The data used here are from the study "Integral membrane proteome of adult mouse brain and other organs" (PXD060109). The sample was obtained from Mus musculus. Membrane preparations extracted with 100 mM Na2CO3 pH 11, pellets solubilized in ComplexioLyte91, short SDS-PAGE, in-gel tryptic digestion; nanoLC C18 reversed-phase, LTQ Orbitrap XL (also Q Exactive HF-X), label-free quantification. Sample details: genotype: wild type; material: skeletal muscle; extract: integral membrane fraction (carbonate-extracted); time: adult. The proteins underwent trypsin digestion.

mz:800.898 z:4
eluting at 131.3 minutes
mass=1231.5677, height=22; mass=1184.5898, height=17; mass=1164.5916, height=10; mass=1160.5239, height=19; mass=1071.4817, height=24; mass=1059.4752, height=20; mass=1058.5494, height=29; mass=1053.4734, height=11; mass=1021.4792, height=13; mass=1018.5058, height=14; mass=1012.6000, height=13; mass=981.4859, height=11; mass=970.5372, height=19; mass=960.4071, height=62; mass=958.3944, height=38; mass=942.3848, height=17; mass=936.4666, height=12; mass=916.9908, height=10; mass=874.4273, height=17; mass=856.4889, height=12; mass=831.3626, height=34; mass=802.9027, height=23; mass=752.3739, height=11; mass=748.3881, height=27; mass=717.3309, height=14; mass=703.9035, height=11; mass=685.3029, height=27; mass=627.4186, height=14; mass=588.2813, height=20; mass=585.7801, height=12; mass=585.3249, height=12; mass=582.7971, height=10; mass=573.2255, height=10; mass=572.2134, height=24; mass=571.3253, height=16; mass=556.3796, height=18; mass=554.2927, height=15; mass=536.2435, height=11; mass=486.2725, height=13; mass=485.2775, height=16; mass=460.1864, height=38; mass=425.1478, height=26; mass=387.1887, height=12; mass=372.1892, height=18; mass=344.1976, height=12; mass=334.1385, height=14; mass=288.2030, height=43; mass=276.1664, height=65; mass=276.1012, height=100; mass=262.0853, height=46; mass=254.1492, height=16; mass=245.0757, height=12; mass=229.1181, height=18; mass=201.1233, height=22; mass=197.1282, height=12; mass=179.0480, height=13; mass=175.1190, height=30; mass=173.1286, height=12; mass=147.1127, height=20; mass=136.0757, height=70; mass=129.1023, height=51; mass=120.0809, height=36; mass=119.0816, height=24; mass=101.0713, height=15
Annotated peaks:
147.1127: y1 +K
556.3796: y5
627.4186: y6 +A
856.4889: y8 +ND
752.3739: y15++
802.9027: y16++ +T
981.4859: y19++ +DEI
585.3249: b5
748.3881: b6 +Y
129.1023: y1-H2O
1058.5494: b9-H2O
101.0713: Imm-Q
136.0757: Imm-Y
Proposed sequence: S(+27.99)KIVEYLQSYDEITAM(+15.99)TGDGVNDAPALKK 0.15; SK(+27.99)IVEYLQSYDEITAM(+15.99)TGDGVNDAPALKK 0.15
The doubt is over which residue is modified.